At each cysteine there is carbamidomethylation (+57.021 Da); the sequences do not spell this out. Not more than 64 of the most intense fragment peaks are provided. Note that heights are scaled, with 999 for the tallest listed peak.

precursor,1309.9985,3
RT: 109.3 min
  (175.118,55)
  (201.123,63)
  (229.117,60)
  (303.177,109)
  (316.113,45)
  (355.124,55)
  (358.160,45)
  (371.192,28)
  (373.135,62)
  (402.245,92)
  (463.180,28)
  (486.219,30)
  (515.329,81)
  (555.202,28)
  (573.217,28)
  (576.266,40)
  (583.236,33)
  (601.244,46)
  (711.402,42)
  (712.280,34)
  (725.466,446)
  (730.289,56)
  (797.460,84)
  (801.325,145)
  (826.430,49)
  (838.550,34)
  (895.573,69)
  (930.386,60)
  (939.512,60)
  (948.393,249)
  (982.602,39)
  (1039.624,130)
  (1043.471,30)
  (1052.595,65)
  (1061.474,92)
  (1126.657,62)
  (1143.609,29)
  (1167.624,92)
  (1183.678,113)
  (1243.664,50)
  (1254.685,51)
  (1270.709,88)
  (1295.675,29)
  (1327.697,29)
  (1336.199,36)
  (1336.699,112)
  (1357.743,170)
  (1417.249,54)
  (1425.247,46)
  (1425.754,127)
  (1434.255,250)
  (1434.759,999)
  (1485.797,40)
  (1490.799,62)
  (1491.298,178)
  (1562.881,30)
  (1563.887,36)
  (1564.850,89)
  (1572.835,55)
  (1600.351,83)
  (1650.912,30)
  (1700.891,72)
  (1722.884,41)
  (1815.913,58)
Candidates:
  DLEQDEAFIPVGESLKDLIDQSQSSGSGSGLPLLVQR (prob. 99%)
PTMs: none; Calculated mass: 3926.9749 Da; Precursor mass error: -0.3 ppm; Explained intensity: 62%; Backbone bonds with an ion: 26 of 36; Protein: Bone morphogenetic protein receptor type-1A (BMPR1A, P36894); Protein's organism: Homo sapiens
Fragment assignments: 725.466 is y6, 1434.255 is y28^2, 948.393 is b8, 1491.298 is y29^2 iso1, 1357.743 is y14, 801.325 is b7, 1039.624 is y10, 1425.754 is y28-NH3^2, 1183.678 is y12, 303.177 is y2, 1061.474 is b9, 402.245 is y3, 1270.709 is y13, 515.329 is y4, 1700.891 is y17, 895.573 is y8, 201.123 is a2, 1126.657 is y11, 1490.799 is y29^2, 373.135 is int EQD, 229.117 is b2, 930.386 is b8-H2O, 1815.913 is y18, 730.289 is b6, 355.124 is int EQD-H2O, 1572.835 is y16, 175.118 is y1, 1425.247 is y28-H2O^2, 601.244 is b5, 358.160 is b3, 316.113 is int DEA, 1485.797 is y15, 982.602 is y9, 1336.199 is y26^2, 838.550 is y7, 712.280 is b6-H2O, 583.236 is b5-H2O, 1043.471 is b9-H2O, 486.219 is b4, 371.192 is int LEQ, 463.180 is int DEAF

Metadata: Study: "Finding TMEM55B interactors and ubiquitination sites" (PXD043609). Sample species: Homo sapiens. Sample details: strain: U2OS; material: cells; genotype: overexpression of TMEM55B-GFP; extract: GFP immunoprecipitation, gel bands. The sample was digested using trypsin. The spectra come from Orbitrap Fusion Lumos, and fragmentation was by HCD.